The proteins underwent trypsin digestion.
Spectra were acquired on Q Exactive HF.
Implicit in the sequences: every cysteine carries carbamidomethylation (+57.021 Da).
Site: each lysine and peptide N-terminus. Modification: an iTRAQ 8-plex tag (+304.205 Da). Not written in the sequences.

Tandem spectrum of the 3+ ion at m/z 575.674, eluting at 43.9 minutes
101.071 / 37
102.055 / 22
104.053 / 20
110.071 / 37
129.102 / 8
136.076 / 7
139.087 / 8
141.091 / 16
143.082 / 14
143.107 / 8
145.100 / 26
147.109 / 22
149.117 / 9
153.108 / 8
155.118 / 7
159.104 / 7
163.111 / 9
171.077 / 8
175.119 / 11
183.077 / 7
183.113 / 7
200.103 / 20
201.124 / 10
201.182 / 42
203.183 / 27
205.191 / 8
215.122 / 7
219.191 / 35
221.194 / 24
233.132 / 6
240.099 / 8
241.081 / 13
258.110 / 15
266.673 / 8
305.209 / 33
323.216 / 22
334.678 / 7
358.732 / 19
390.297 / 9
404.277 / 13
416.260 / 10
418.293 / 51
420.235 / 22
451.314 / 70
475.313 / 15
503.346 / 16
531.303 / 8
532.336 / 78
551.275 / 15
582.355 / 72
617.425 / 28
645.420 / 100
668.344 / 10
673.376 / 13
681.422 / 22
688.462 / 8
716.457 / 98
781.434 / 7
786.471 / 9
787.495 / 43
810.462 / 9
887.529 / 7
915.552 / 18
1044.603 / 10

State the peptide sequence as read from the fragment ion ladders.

The precursor is at m/z 575.674, its charge is 3+, and its neutral mass is 1724.000 Da.

y-ion series, C-terminus onward, starting at 19.018 (water plus a proton):
y1 451.314: +432.296 = K(+304.21)
y2 582.355: +131.041 = M
y3 681.422: +99.067 = V
y4 810.462: +129.040 = E
End of the y ladder to MH+: 914.55 = a gap, not read here

Reading from the N-terminal end, the b series starts at a proton (1.007):
b1 418.293: +417.286 = L/I with the terminal +304.21
b2 475.313: +57.020 = G
b3 532.336: +57.023 = G
b4 645.420: +113.084 = L/I
b5 716.457: +71.037 = A
b6 787.495: +71.038 = A
b7 915.552: +128.057 = Q
b8 1044.603: +129.051 = E
Beyond the last b ion, up to the whole peptide (MH+, less water): 662.39 = a gap, not read here

With a calculated mass of 1724.012 Da, IGGLAAQEVMK is the matched peptide. The masses do not tell L from I, so that choice is not read from the ladders.

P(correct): 99%
Marked peaks: 101.071 is immonium Q, 102.055 is immonium E, 104.053 is immonium M, 143.082 is AA internal, 200.103 is AQ internal, 305.209 is intact tag, 390.297 is a1, 418.293 is b1, 451.314 is y1, 475.313 is b2, 532.336 is b3, 582.355 is y2, 617.425 is a4, 645.420 is b4, 681.422 is y3, 688.462 is a5, 716.457 is b5, 787.495 is b6, 810.462 is y4, 915.552 is b7, 1044.603 is b8